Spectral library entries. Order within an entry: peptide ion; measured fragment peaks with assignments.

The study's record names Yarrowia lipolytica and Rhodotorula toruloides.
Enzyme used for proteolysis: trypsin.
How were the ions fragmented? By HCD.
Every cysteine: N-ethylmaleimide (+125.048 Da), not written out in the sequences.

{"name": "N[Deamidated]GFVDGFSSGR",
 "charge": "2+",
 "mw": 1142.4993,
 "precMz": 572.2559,
 "mz_array": [120.080, 129.101, 136.074, 159.112, 171.148, 173.054, 175.118, 178.318, 185.164, 219.148, 247.142, 262.140, 274.116, 275.101, 292.128, 319.171, 320.123, 362.171, 391.194, 401.181, 406.202, 409.200, 419.191, 443.176, 464.702, 488.210, 534.220, 549.732, 553.271, 562.799, 610.293, 686.842, 687.420, 688.414, 725.173, 725.319, 806.382, 824.388, 825.404, 944.433],
 "intensity_array": [46.7, 4.8, 9.1, 3.5, 4.6, 3.3, 6.8, 6.7, 4.0, 8.8, 3.3, 5.2, 3.5, 8.5, 15.7, 4.2, 32.0, 3.3, 10.5, 3.3, 14.0, 3.4, 7.2, 4.3, 3.5, 3.3, 3.9, 12.4, 5.8, 7.8, 42.1, 3.9, 4.3, 6.2, 4.0, 100.0, 3.9, 49.7, 4.0, 9.4],
 "annotation": ["immonium F", "", "", "", "", "b(2)", "y(1)", "", "", "int. FV-CO", "int. FV", "", "", "", "a(3)", "y(3)", "b(3)", "int. FVD", "a(4)", "b(4)-H2O", "y(4)", "", "b(4)", "", "", "", "b(5)", "", "y(5)", "", "y(6)", "", "", "", "", "y(7)", "y(8)-H2O", "y(8)", "", ""]}
Estimated confidence: confident, 98%

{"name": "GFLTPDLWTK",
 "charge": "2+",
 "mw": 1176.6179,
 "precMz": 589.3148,
 "mz_array": [110.070, 120.080, 148.211, 148.223, 155.081, 177.101, 178.317, 187.143, 201.123, 205.096, 215.138, 217.135, 248.160, 268.165, 273.159, 318.180, 326.170, 380.204, 401.221, 419.228, 434.240, 478.265, 512.251, 547.323, 550.271, 580.311, 613.297, 720.378, 759.403, 768.925, 809.377, 810.386, 819.451, 860.450, 909.449, 932.517, 933.496, 955.508, 973.534, 1079.556],
 "intensity_array": [4.1, 14.6, 3.9, 5.5, 6.1, 50.7, 5.2, 7.6, 4.9, 25.6, 15.1, 5.5, 5.0, 5.4, 6.5, 22.3, 8.5, 17.4, 4.8, 17.4, 8.2, 10.3, 4.6, 9.5, 4.3, 20.4, 5.6, 18.6, 100.0, 7.9, 4.6, 7.2, 4.1, 51.6, 7.6, 4.9, 5.2, 4.1, 25.9, 7.1],
 "annotation": ["", "immonium F", "", "", "", "a(2)", "", "int. LT-CO", "", "b(2)", "int. LT", "", "y(2)", "", "", "b(3)", "int. PDL", "y(6)++", "b(4)-H2O", "b(4)", "y(3)", "y(8)-H2O++", "int. PDLW", "y(4)", "", "prec-H2O++", "b(6)-H2O", "", "y(6)", "", "", "", "", "y(7)", "", "", "", "", "y(8)", ""]}
Estimated confidence: confident, 99%